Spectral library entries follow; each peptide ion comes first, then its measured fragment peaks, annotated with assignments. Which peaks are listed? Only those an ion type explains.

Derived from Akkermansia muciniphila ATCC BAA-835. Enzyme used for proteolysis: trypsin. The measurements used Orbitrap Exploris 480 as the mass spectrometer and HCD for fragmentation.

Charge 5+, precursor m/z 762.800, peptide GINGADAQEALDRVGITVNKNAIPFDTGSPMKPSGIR
143.118 100 a2
171.113 24 b2
175.118 4 y1
243.109 7 NGA internal
285.155 7 b3
299.170 4 NAI internal
342.176 5 b4
358.137 7 NGAD internal
360.156 5 PFD internal
443.254 16 y8 2+
497.254 6 y14 3+
529.310 19 y5
565.803 17 y11 2+
623.317 5 y12 2+
657.405 4 y6
677.356 3 y19 3+
696.848 5 y13 2+
736.871 4 y14-NH3 2+
745.377 83 y14 2+
759.392 7 precursor-NH3 5+
759.591 6 precursor-NH3 5+ 13C
759.792 3 precursor-NH3 5+ 13C2
801.921 11 y15 2+
837.439 8 y16 2+
882.459 43 b18-NH3 2+
894.461 15 y17 2+
958.510 5 y18 2+
985.536 5 y28 3+
1015.534 7 y19 2+
1028.546 7 y29 3+
1095.579 4 b22-H2O 2+
1130.605 4 y11
1133.252 5 y32 3+
1489.747 9 y14
Estimated probability: 99%

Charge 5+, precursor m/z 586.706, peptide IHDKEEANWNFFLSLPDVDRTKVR
102.055 6 imm(E)
110.071 8 imm(H)
120.081 100 imm(F)
159.091 7 imm(W)
175.119 11 y1
201.124 3 LS internal
251.151 5 b2
362.541 8 y9 3+
437.267 9 y7 2+
469.221 3 b8 2+
494.780 4 y8 2+
534.795 4 y9-NH3 2+
543.307 68 y9 2+
562.257 4 b9 2+
599.852 7 y10 2+
610.770 6 b10-NH3 2+
619.281 17 b10 2+
643.364 61 y11 2+
684.303 6 b11-NH3 2+
692.816 21 b11 2+
699.906 36 y12 2+
766.358 7 b12 2+
773.438 12 y13 2+
857.411 4 b14-H2O 2+
Estimated probability: 99%